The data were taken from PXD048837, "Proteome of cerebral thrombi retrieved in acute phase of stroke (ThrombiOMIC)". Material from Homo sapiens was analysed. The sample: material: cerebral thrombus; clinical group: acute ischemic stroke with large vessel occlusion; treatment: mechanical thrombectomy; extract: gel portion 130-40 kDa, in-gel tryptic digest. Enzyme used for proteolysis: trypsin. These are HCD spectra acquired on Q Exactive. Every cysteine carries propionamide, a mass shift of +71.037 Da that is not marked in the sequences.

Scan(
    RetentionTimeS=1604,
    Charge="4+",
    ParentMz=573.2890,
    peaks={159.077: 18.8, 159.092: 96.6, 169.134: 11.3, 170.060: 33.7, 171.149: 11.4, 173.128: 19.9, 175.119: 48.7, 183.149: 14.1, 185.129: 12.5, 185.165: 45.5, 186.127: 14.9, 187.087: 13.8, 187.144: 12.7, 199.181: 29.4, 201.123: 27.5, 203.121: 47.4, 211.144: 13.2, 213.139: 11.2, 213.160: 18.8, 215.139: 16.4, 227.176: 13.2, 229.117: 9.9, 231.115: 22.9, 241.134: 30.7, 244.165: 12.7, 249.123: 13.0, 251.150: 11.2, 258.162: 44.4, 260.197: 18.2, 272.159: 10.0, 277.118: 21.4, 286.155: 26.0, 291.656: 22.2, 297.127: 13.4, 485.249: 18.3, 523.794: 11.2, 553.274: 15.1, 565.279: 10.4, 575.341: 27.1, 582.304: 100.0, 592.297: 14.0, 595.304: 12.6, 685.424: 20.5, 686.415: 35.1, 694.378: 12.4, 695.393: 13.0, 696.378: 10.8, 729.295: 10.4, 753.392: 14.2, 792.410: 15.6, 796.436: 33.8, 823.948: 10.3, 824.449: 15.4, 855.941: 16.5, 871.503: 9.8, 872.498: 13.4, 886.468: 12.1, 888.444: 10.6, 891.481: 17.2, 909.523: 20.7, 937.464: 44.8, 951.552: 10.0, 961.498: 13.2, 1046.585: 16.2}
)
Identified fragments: 159.092 is W immonium, 175.119 is y1, 258.162 is a2, 286.155 is b2, 291.656 is y4²⁺, 485.249 is y3, 523.794 is y8²⁺, 565.279 is y4-NH3, 582.304 is y4, 592.297 is y14³⁺, 595.304 is b5-H2O, 695.393 is y5, 796.436 is y6, 909.523 is y7, 1046.585 is y8
Possible identities:
1. WVMVPM(ox)M(ox)SLHHLTIPYFR, probability 65%
2. WVM(ox)VPMM(ox)SLHHLTIPYFR, probability 15%
3. WVM(ox)VPM(ox)MSLHHLTIPYFR, probability 15%
Organism: Homo sapiens
Observed mass: 2289.127 Da